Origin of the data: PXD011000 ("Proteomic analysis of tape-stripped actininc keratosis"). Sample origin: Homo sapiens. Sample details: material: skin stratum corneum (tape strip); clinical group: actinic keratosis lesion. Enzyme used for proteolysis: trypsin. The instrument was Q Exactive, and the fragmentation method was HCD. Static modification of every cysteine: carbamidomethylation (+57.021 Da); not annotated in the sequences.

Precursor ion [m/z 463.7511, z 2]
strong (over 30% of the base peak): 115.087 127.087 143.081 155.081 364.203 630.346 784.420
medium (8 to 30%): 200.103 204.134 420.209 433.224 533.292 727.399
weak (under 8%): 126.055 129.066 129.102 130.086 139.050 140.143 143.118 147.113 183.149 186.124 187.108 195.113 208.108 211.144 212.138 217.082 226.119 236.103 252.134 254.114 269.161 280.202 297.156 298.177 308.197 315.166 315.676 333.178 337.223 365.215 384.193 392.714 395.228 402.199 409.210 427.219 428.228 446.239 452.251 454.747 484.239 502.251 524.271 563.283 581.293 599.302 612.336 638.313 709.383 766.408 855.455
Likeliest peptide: AAGPPISEGK, very strong
PTMs: none
Chemical formula: C40H67N11O14
Monoisotopic mass: 925.4869 Da
Bonds covered: 9 of 9
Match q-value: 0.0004
From protein: Corneodesmosin (CDSN, Q15517)
Measured neutral mass: 925.488 Da
Cleavage: one end was not made by the enzyme
Assignments: 115.087 (a(2)), 127.087 (int. GP-CO), 129.066 (int. AG), 129.102 (y(1)-H2O), 130.086 (y(1)-NH3), 143.081 (b(2)), 147.113 (y(1)), 155.081 (int. GP), 183.149 (int. PI-CO), 186.124 (y(2)-H2O), 187.108 (y(2)-NH3), 195.113 (int. PP), 200.103 (b(3)), 204.134 (y(2)), 211.144 (int. PI), 217.082 (int. SE), 226.119 (int. AGP), 252.134 (int. GPP), 269.161 (a(4)), 297.156 (b(4)), 298.177 (int. PIS), 308.197 (int. PPI), 315.166 (y(3)-H2O), 315.676 (y(6)(2+)), 333.178 (y(3)), 364.203 (y(7)(2+)), 365.215 (int. GPPI), 392.714 (y(8)(2+)), 395.228 (int. PPIS), 402.199 (y(4)-H2O), 420.209 (y(4)), 427.219 (int. PISE), 428.228 (y(9)(2+)), 454.747 (parent-H2O(2+)), 484.239 (int. PISEG), 524.271 (int. PPISE), 533.292 (y(5)), 581.293 (int. PPISEG), 612.336 (y(6)-H2O), 630.346 (y(6)), 709.383 (y(7)-H2O), 727.399 (y(7)), 766.408 (y(8)-H2O), 784.420 (y(8)), 855.455 (y(9))